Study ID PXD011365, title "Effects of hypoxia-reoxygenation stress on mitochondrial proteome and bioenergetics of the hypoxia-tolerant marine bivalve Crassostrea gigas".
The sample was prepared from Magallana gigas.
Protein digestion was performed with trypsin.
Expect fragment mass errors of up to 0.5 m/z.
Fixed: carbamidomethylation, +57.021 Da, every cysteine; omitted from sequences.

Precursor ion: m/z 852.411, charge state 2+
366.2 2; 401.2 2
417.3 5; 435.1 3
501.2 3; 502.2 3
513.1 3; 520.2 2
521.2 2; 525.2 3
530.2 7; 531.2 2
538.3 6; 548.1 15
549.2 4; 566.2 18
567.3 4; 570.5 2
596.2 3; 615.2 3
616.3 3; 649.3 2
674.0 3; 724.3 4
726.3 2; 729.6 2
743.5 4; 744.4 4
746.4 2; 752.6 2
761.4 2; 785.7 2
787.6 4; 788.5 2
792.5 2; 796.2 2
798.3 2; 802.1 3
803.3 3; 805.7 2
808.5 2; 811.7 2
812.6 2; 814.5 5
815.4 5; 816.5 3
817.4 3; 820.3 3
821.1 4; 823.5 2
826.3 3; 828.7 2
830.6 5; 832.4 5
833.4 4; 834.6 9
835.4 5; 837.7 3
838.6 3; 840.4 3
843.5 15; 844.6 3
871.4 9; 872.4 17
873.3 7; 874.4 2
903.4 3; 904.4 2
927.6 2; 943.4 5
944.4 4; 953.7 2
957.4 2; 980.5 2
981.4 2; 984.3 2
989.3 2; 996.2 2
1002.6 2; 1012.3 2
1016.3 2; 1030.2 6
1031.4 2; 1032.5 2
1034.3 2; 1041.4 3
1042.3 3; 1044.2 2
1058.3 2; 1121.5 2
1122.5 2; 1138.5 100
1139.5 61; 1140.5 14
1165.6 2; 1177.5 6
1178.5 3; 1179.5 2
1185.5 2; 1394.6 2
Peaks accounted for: 525.2: y4+ | 596.2: y5+ | 724.3: y6+ | 871.4: y7+ | 1041.4: y9+ | 1138.5: y10+ | 366.2: b3+ | 566.2: b5+ | 833.4: b8+ | 1121.5: y10-NH3+ | 435.1: b4-H2O+ | 548.1: b5-H2O+ | 815.4: b8-H2O+ | 538.3: a5+ | 843.5: p-H2O++ | 549.2: b5-H2O+ M+1 | 567.3: b5+ M+1 | 816.5: b8-H2O+ M+1 | 1139.5: y10+ M+1
Candidates: {"MSM[Oxidation]SLPGLFQATNYK": "50%", "M[Oxidation]SMSLPGLFQATNYK": "45%"}
These differ only in where the modification sits.